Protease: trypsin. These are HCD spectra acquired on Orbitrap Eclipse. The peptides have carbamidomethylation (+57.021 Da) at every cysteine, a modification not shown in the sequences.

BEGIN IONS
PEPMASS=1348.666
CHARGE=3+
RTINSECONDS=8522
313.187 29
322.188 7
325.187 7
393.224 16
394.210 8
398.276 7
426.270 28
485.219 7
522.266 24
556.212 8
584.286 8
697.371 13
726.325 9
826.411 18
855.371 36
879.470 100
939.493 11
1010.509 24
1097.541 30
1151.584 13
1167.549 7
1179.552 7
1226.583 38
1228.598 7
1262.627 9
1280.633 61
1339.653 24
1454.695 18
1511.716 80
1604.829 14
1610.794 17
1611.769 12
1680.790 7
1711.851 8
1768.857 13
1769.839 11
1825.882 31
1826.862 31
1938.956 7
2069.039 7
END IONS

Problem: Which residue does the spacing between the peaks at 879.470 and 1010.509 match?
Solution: They sit 131.039 apart, and that matches methionine (M) (residue mass 131.040).

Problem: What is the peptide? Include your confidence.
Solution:
1. QALIPVDEDGLEPQVCVIELGGTVGDIESMPFIEAFR - 99%

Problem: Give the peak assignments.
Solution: b3 at 313.187 | y2 at 322.188 | internal-PQV at 325.187 | y3 at 393.224 | a4 at 398.276 | b4 at 426.270 | internal-PQVC at 485.219 | y4 at 522.266 | internal-PQVCV at 584.286 | internal-PQVCVI at 697.371 | y7 at 879.470 | y8 at 1010.509 | y9 at 1097.541 | b11 at 1151.584 | y10 at 1226.583 | b12-H2O at 1262.627 | b12 at 1280.633 | y12 at 1454.695 | y13 at 1511.716 | y14 at 1610.794 | y16 at 1768.857 | y17 at 1825.882 | y18 at 1938.956

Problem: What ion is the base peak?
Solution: That peak, m/z 879.470, is y7: the last 7 residues (PFIEAFR), charge 1+.

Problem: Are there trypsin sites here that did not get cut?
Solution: It has none.

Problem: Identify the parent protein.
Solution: CTP synthase 1 (CTPS1, P50547), residues 89 to 125.